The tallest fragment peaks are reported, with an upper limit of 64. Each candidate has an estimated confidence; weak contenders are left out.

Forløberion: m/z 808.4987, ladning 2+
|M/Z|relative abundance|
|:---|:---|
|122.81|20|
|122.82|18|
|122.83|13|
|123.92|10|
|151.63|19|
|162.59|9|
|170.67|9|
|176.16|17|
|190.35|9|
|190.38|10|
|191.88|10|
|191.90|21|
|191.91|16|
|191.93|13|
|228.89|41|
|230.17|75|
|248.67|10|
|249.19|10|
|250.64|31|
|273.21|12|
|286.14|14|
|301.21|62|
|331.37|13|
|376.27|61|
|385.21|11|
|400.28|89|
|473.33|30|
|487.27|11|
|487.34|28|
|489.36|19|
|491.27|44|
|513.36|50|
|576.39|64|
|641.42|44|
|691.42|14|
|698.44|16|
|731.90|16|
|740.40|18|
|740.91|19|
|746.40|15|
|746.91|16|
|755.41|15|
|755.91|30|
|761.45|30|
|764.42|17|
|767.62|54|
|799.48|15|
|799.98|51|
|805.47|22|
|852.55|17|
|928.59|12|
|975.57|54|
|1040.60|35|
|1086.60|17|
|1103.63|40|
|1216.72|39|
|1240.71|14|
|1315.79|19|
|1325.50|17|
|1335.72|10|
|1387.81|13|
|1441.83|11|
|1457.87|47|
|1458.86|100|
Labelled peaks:
| m/z | ion |
|---|---|
| 400.28 | b2 |
| 230.17 | cleaved tag |
| 576.39 | y3 |
| 301.21 | b1 |
| 376.27 | y1 |
| 975.57 | y7 |
| 799.98 | prec-NH3++ |
| 513.36 | b3 |
| 641.42 | b4 |
| 1103.63 | y8 |
| 1216.72 | y9 |
| 1040.60 | b8 |
| 805.47 | y5 |
| 1315.79 | y10 |
| 489.36 | y2 |
| 1086.60 | y8-NH3 |
| 698.44 | b5 |
| 799.48 | prec-H2O++ |
| 691.42 | y4 |
| 1240.71 | b10 |
| 273.21 | a1 |
Sequence: [TMT6plex]-AVIQGLNDSLK[TMT6plex] - 99%
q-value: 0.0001 | Residues whose order the peaks leave open: none

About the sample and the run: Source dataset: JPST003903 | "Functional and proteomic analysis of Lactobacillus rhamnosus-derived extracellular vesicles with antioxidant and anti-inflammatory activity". The sample originates from Lacticaseibacillus rhamnosus. Recorded for this sample: strain: BS-Pro-8 (KCTC 15876BP); material: bacterial vesicles (extracellular vesicles and cell-derived vesicles, pooled); method: TMT 6-plex, nano-LC C18, Orbitrap Exploris 480; tmt channels: extracellular vesicles and cell-derived vesicles. Protease: trypsin. MS2 fragmentation method: HCD.